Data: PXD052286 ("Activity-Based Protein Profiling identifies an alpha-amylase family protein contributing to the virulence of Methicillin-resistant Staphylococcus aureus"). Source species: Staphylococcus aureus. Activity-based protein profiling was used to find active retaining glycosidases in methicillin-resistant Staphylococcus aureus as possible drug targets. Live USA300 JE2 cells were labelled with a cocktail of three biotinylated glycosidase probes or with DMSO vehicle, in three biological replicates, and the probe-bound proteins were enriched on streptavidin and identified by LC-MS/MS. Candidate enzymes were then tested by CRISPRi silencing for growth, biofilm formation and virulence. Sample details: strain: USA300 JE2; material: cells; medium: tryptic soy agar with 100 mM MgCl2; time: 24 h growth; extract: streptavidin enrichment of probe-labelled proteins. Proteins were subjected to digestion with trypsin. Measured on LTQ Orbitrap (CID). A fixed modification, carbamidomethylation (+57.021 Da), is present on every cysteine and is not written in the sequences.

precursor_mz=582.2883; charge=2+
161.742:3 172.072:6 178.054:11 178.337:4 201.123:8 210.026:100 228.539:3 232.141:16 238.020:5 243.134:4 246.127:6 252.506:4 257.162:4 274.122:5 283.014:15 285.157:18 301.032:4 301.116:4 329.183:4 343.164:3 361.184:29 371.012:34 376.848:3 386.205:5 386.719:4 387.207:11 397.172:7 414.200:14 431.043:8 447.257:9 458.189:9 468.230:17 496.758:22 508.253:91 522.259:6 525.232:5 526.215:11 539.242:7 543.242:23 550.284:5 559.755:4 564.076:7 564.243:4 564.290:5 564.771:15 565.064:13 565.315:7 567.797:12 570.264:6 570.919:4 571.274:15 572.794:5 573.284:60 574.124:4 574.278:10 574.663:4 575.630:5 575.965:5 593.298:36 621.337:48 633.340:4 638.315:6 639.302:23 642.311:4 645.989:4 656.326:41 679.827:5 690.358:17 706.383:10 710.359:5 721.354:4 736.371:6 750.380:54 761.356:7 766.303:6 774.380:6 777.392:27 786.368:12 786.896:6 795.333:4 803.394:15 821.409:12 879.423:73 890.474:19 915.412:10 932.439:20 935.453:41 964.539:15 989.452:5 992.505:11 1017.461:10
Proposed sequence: GNIEEIFEGR
Assignment confidence: 99%
PTMs: none
Calculated mass: 1162.5619 Da
Matched intensity: 49%
Bonds covered: 8 of 9
Protein: 4,4'-diapophytoene desaturase (4,4'-diaponeurosporene-forming) (crtN, Q99R76)
Residues: 337-346
Species: Staphylococcus aureus
Neutral mass: 1162.562 Da
Residues the ladder does not order: G1-N2
Explained peaks: y2 +GR at 232.141, y3 +E at 361.184, y4 +F at 508.253, y5 +I at 621.337, y6 +E at 750.380, y7 +E at 879.423, y8 +I at 992.505, y8++ at 496.758, b2 +GN at 172.072, b3 +I at 285.157, b4 +E at 414.200, b5 +E at 543.242, b6 +I at 656.326, b7 +F at 803.394, b8 +E at 932.439, b9 +G at 989.452, b4-NH3 at 397.172, b5-H2O at 525.232, b5-NH3 at 526.215, b6-H2O at 638.315, b6-NH3 at 639.302, b7-NH3 at 786.368, b8-NH3 at 915.412, a3 at 257.162, a4 at 386.205, p-H2O++ at 573.284, internal IE at 243.134